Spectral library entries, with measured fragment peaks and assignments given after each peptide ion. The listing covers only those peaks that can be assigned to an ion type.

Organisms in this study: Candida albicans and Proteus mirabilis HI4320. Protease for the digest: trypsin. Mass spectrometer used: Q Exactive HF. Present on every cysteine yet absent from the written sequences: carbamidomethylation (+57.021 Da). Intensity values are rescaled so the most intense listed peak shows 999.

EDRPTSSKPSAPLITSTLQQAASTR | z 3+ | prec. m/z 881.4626
158.093 147 y1-NH3
175.119 375 y1
230.112 128 int(AAS)
238.119 196 int(PSA-H2O)
256.129 206 int(PSA)
286.139 151 int(PTS)
324.228 189 int(PLI)
401.180 355 b3
434.237 143 y4
505.275 292 y5
633.328 303 y6
761.388 883 y7
874.471 380 y8
901.436 474 b8
975.514 356 y9
1062.557 586 y10
1156.541 250 b11
1163.604 999 y11
1276.674 441 y12
1486.807 332 y14
1487.820 384 y14 13C
How sure: 99%

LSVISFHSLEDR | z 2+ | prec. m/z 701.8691
120.081 999 immonium F
173.128 179 a2
175.118 542 y1
185.165 276 int(VI-CO)
201.122 397 b2
213.159 134 int(VI)
215.139 150 int(LE-CO)
243.135 92 int(LE)
282.181 381 b3-H2O
290.146 115 y2
300.194 118 b3
419.185 91 y3
619.305 305 y5
756.362 227 y6
903.431 156 y7
990.469 471 y8
1103.534 197 y9
How sure: 99%

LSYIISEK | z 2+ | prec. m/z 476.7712
129.102 600 y1-H2O
130.086 362 y1-NH3
136.076 999 immonium Y
147.113 607 y1
173.128 716 a2
183.113 112 b2-H2O
201.123 298 b2
258.145 106 y2-H2O
276.158 61 y2
345.172 30 y3-H2O
346.177 43 b3-H2O
363.186 275 y3
411.223 28 y7-H2O(2+)
458.254 45 y4-H2O
589.359 77 y5
752.409 107 y6
839.452 68 y7
How sure: 99%

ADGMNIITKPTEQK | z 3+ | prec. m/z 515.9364
129.103 858 y1-H2O
130.087 275 y1-NH3
147.113 317 y1
159.077 322 a2
187.072 292 b2
216.098 58 a3
226.083 215 b3-H2O
244.093 397 b3
257.160 108 y2-H2O
258.144 182 y2-NH3
275.172 138 y2
303.113 398 int(GMN)
304.099 84 int(DGM)
310.140 91 int(PTE-H2O)
328.151 85 int(PTE)
386.207 94 y3-H2O
404.214 57 y3
416.198 85 int(GMNI)
418.139 116 int(DGMN)
505.263 84 y4
584.303 154 y5-H2O
602.315 999 y5
730.410 177 y6
831.456 273 y7
944.541 282 y8
1057.623 51 y9
How sure: 99%